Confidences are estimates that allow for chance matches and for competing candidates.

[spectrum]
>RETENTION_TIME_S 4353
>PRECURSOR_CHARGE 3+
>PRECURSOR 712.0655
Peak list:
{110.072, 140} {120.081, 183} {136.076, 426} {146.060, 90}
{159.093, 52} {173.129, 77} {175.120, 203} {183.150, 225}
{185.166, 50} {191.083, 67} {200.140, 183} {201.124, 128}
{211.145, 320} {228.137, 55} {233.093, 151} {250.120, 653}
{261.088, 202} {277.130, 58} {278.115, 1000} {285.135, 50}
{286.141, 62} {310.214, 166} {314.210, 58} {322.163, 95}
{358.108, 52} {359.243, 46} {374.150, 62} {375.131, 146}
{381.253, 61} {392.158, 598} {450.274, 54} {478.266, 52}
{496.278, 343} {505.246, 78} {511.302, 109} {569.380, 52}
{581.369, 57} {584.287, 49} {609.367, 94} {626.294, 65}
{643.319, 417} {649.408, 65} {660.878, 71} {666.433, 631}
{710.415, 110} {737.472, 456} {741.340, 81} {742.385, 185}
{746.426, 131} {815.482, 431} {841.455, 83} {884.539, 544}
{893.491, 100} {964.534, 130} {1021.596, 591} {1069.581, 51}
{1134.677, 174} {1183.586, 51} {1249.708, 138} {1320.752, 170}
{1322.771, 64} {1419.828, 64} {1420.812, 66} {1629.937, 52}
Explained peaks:
  175.120 y1
  359.243 y3
  569.380 y5
  666.433 y6
  737.472 y7
  884.539 y8
  1021.596 y9
  511.302 y9^2
  1134.677 y10
  1249.708 y11
  1320.752 y12
  660.878 y12^2
  1419.828 y13
  710.415 y13^2
  1629.937 y15
  815.482 y15^2
  278.115 b2
  392.158 b3
  505.246 b4
  649.408 y6-NH3
  261.088 b2-NH3
  374.150 b3-H2O
  375.131 b3-NH3
  584.287 b5-H2O
  250.120 a2
  183.150 IP-CO internal
  200.140 NI-CO internal
  211.145 IP internal
  228.137 NI internal
  285.135 HF internal
  286.141 VAD internal
  310.214 PLV internal
  381.253 PLVA internal
  496.278 PLVAD internal
  609.367 PLVADI internal
  110.072 immonium H
  120.081 immonium F
  136.076 immonium Y
Proposed sequence: NYNIPLVADIHFAPPIALR
Chance of being right: 0.99
PTMs: none
Molecular formula: C101H156N26O25
Error: +0.6 ppm
Cleavages seen: 14 of 18
Observed mass: 2133.175 Da
Order not fixed by the main ion series: N1-Y2, P5-L6, P15-I16, A17-L18

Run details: Proteins were cut into peptides with trypsin. Fragmented using HCD.